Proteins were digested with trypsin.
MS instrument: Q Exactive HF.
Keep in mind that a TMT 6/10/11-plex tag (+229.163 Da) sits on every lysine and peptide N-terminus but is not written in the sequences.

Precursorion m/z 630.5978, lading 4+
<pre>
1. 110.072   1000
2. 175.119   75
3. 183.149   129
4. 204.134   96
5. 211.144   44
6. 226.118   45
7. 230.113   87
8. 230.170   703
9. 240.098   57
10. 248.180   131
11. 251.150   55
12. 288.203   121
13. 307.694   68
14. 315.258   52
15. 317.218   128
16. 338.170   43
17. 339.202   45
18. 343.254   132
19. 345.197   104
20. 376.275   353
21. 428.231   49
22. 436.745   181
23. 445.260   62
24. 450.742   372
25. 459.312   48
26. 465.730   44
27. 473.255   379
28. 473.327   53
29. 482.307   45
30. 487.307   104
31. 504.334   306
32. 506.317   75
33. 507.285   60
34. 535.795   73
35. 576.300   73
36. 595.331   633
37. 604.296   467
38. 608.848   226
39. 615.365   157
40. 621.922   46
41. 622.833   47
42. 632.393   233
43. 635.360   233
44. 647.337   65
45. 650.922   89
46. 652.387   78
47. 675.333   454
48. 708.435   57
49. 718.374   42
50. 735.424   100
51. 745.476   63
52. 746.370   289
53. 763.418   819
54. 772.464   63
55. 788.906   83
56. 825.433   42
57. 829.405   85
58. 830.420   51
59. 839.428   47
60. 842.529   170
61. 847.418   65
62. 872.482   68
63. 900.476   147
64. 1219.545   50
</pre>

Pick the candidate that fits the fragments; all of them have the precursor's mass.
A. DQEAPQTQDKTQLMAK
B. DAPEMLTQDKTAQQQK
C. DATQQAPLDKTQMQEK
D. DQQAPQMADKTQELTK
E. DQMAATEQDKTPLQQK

The answer is E.

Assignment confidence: very high
Assigned peaks: 376.275: y1; 504.334: y2; 632.393: y3; 745.476: y4; 842.529: y5; 650.922: y7^2+; 708.435: y8^2+; 772.464: y9^2+; 345.197: b1; 473.255: b2; 604.296: b3; 675.333: b4; 746.370: b5; 847.418: b6; 1219.545: b9; 788.906: b10^2+; 839.428: b11^2+; 487.307: y2-17; 615.365: y3-17; 829.405: b6-18; 830.420: b11-18^2+; 445.260: a2; 576.300: a3; 647.337: a4; 718.374: a5; 339.202: internal PLQ; 230.170: tag ion